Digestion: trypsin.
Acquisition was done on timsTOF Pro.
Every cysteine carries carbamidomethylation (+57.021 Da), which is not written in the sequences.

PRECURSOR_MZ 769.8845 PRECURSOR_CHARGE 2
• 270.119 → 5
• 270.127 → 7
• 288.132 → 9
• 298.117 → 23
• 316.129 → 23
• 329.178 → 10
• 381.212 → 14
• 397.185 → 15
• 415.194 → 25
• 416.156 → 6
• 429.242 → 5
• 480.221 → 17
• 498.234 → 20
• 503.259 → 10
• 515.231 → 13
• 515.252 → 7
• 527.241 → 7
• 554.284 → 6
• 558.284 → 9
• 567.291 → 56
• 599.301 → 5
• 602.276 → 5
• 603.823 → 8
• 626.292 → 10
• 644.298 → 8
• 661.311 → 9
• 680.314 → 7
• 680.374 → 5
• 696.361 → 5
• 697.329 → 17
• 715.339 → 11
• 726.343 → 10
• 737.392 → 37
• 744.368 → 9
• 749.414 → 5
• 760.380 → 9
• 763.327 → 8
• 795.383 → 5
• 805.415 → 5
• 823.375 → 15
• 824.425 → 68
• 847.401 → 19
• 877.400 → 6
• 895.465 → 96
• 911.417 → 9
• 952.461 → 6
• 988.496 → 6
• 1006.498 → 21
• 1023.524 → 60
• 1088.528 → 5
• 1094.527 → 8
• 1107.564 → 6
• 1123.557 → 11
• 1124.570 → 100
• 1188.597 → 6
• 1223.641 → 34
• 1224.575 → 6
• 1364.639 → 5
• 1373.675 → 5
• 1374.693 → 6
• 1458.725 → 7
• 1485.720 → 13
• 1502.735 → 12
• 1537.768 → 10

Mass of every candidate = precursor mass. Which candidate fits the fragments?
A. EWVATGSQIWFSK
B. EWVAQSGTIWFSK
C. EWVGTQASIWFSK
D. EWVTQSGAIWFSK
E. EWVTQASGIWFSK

EWVTQASGIWFSK, candidate E. Matched fragment ions of the b and y series: 9 for A, 7 for B, 7 for C, 10 for D and 13 for E.

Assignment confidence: very high, 99%
Peak assignments:
288.13	a2
298.12	b2-H2O
316.13	b2
329.18	internal VTQ
381.21	y3
397.19	b3-H2O
415.19	b3
498.23	b4-H2O
503.26	y9-H2O(2+)
567.29	y4
626.29	b5-H2O
644.30	b5
680.37	y5
696.36	y12-H2O(2+)
697.33	b6-H2O
715.34	b6
737.39	y6
824.43	y7
895.47	y8
1006.50	y9-NH3
1023.52	y9
1124.57	y10
1223.64	y11